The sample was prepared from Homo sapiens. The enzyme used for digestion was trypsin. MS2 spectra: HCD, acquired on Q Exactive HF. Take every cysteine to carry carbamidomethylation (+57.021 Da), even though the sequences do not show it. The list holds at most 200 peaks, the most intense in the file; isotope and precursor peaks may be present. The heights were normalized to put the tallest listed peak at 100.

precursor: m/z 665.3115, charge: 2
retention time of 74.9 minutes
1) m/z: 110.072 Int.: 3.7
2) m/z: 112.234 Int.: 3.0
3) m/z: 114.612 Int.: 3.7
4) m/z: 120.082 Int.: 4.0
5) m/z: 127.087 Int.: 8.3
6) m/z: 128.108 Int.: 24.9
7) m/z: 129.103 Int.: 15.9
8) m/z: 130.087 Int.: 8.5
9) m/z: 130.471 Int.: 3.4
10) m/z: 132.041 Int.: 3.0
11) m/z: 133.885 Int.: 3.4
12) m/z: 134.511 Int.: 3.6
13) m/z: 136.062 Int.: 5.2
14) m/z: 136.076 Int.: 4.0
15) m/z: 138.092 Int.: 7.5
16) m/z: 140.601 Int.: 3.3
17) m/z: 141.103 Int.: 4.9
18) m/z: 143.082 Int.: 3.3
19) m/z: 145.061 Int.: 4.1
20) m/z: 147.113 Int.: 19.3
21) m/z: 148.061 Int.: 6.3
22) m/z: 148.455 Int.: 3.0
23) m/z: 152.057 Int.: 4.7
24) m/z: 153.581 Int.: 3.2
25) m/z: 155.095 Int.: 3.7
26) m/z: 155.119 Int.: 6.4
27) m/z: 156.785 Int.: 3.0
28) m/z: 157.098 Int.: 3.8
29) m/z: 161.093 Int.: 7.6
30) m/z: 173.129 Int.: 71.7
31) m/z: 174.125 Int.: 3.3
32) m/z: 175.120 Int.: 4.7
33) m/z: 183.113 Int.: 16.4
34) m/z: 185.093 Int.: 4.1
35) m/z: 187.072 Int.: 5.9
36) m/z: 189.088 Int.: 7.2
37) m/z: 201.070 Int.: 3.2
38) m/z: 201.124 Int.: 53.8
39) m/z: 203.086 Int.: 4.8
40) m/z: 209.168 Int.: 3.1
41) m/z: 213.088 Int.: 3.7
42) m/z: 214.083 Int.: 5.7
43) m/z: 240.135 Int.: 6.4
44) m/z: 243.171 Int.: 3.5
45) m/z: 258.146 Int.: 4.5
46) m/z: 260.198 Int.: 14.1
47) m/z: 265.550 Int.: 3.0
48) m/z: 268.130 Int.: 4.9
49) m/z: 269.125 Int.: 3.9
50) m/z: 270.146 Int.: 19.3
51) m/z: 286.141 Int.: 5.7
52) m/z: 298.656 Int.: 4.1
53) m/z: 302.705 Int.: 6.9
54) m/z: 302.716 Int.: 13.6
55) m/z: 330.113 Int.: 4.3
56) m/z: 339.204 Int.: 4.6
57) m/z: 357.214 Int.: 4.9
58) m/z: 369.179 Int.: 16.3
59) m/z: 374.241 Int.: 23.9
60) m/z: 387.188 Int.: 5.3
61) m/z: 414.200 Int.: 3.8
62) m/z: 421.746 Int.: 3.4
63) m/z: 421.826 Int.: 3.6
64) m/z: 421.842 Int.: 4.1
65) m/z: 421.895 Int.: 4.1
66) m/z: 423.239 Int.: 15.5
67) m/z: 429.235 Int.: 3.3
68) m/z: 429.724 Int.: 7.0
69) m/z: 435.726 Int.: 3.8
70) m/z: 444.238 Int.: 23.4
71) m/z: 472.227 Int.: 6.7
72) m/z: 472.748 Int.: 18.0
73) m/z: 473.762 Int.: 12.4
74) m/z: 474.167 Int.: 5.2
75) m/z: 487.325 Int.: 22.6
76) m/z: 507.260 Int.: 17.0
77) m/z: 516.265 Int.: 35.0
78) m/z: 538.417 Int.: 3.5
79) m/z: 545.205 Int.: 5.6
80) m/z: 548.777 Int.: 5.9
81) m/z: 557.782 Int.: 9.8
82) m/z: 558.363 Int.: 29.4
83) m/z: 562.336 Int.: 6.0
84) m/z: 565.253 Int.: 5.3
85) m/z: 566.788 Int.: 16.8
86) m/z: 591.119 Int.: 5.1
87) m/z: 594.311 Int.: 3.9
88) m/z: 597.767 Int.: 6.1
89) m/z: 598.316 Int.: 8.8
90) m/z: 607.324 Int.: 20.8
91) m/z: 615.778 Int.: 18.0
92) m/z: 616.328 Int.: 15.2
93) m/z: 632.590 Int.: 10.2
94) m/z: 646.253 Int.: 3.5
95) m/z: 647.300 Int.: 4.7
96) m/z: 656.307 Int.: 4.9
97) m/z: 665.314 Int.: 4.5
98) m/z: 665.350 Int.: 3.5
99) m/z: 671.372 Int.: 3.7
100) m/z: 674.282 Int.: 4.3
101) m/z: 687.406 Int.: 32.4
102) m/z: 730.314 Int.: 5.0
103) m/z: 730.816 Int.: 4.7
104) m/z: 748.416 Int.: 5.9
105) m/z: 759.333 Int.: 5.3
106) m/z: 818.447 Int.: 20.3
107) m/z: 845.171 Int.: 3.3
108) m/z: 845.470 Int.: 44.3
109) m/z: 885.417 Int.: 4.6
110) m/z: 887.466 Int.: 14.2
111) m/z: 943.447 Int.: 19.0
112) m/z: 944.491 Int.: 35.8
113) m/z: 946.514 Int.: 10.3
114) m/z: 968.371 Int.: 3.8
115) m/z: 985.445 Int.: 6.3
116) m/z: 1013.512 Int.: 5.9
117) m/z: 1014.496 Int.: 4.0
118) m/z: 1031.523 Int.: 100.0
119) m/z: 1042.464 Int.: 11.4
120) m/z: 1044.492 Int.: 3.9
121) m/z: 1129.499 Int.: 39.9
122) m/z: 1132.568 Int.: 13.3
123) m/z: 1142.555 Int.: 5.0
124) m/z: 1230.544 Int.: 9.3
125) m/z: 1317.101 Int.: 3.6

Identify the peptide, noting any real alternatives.
1. VTSGS[+79.9663]MEALNLK (confident, 99%)

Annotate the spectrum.
129.10 y1-H2O+, 130.09 y1-NH3+, 145.06 internal-SG, 147.11 y1+, 161.09 internal-TS-CO, 173.13 a2+, 183.11 b2-H2O+, 189.09 internal-TS, 201.12 b2+, 243.17 y2-NH3+, 260.20 y2+, 270.15 b3-H2O+, 357.21 y3-NH3+, 374.24 y3+, 414.20 b5-H3PO4+, 444.24 y8-H3PO4++, 472.75 y9-H3PO4++, 487.33 y4+, 516.27 y10-H3PO4++, 558.36 y5+, 565.25 y10++, 566.79 y11-H3PO4++, 615.78 y11++, 616.33 precursor-H3PO4++, 656.31 precursor-H2O++, 665.31 precursor++, 674.28 b7-H3PO4+, 687.41 y6+, 818.45 y7+, 887.47 y8-H3PO4+, 944.49 y9-H3PO4+, 985.45 y8+, 1031.52 y10-H3PO4+, 1042.46 y9+, 1129.50 y10+, 1132.57 y11-H3PO4+, 1230.54 y11+

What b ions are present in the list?
b2.

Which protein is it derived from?
Liprin-alpha-4 (PPFIA4, O75335), residues 608 to 619.